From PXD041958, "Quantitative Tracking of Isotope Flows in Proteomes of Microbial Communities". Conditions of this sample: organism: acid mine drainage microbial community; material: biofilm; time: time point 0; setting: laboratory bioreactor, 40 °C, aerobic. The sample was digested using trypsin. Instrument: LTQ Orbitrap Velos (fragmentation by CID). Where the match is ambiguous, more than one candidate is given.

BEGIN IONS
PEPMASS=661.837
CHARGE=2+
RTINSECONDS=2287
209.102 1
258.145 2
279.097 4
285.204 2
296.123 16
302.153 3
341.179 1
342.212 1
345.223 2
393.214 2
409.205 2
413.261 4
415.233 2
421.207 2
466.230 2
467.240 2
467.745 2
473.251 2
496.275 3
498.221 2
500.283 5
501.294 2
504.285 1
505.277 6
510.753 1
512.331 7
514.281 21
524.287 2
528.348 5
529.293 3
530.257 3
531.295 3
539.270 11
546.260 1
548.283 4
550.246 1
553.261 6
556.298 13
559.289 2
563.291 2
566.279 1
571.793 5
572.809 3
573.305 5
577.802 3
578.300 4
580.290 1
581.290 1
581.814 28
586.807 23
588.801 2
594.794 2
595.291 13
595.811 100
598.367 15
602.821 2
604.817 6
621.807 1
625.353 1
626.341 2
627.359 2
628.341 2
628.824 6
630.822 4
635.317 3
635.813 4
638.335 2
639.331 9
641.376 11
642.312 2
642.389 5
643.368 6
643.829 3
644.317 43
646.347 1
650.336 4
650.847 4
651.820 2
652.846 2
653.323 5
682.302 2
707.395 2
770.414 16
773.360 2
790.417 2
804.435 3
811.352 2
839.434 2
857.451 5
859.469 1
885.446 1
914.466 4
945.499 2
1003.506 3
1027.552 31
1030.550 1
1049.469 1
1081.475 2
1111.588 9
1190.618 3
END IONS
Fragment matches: 258.145 (int(SGL)) | 279.097 (y(2)-NH3) | 285.204 (b(2)) | 296.123 (y(2)) | 409.205 (y(3)) | 413.261 (b(3)) | 421.207 (int(SGLY)) | 466.230 (y(4)) | 505.277 (b(9)-H2O^2) | 512.331 (b(4)) | 514.281 (b(9)^2) | 553.261 (y(5)) | 586.807 (b(10)-H2O^2) | 595.811 (b(10)^2) | 641.376 (b(5)) | 653.323 (p-NH3^2) | 682.302 (y(6)) | 770.414 (b(6)) | 811.352 (y(7)) | 839.434 (b(7)-H2O) | 857.451 (b(7)) | 914.466 (b(8)) | 1027.552 (b(9)) | 1190.618 (b(10))
First choice: RKQVEESGLYN
How sure: 99%
Calculated monoisotopic mass: 1321.6626 Da
Residues whose order the peaks leave open: R1-K2